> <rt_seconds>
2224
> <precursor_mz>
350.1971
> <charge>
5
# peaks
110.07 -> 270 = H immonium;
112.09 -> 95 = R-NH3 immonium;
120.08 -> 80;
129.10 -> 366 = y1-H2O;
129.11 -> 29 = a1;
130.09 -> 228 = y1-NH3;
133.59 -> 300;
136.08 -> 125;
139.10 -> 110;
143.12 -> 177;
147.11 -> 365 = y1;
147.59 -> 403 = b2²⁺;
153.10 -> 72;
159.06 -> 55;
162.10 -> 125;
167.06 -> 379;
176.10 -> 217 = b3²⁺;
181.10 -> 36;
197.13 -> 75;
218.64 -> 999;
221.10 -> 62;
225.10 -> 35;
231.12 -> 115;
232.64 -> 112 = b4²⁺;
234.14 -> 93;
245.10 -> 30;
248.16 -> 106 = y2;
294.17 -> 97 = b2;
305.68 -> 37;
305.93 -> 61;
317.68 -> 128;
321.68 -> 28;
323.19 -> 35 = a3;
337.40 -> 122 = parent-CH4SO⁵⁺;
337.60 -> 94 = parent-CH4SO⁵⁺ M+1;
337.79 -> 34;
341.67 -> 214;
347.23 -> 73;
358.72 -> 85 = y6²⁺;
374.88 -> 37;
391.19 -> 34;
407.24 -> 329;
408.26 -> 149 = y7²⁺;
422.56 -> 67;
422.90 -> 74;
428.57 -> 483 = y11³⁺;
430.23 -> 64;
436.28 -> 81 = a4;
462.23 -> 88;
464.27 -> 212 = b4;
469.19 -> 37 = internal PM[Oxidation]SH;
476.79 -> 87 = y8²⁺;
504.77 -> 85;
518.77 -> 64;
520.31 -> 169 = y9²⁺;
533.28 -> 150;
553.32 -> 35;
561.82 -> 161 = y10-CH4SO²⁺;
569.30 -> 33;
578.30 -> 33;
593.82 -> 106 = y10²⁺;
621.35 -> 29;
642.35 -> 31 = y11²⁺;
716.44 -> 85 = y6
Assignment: RHGIPM[Oxidation]SHVARQITK - firm
Modifications: oxidation on M6; Molecular formula: C74H127N27O20S; Monoisotopic mass: 1745.9471 Da; From protein: Low molecular weight phosphotyrosine protein phosphatase (ACP1, P24666); Location: 66-80; Residues whose order the peaks leave open: R1-H2, A10-I13

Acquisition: The sample originates from Homo sapiens. Conditions of this sample: method: Q Exactive, LC-MS/MS. The sample was digested using trypsin. Fragmentation technique: HCD.